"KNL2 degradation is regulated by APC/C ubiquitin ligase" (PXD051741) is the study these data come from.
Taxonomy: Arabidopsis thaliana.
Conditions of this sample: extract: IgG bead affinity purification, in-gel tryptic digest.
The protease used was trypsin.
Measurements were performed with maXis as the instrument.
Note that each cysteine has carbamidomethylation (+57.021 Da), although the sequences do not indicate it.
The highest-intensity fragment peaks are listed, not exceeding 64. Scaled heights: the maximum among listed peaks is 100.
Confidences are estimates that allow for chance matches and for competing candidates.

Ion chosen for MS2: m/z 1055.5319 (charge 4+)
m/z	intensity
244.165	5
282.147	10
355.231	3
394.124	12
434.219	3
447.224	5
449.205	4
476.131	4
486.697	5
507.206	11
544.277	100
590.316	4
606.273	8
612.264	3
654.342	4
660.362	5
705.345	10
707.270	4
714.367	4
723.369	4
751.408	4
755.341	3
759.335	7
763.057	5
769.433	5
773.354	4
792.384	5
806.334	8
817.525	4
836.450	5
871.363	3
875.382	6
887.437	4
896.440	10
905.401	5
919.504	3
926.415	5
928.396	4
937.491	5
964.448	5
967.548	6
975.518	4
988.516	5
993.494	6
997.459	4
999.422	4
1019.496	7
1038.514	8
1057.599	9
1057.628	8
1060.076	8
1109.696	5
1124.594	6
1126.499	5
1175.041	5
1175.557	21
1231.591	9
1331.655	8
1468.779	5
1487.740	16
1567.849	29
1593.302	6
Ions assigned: [(1175.04, "y22^2+"), (1231.59, "y23^2+ +L"), (1331.66, "y25^2+ +TV"), (394.12, "b3 +DYD"), (507.21, "b4 +I"), (606.27, "b5 +V"), (705.35, "b6 +V"), (792.38, "b7 +S"), (997.46, "y18-NH3^2+"), (905.40, "b8-H2O")]
Candidate sequences: {"DYDIVVSMIPLPLTTVLPGPSGPVHFGPPSHSSMTQWMK": "60%"}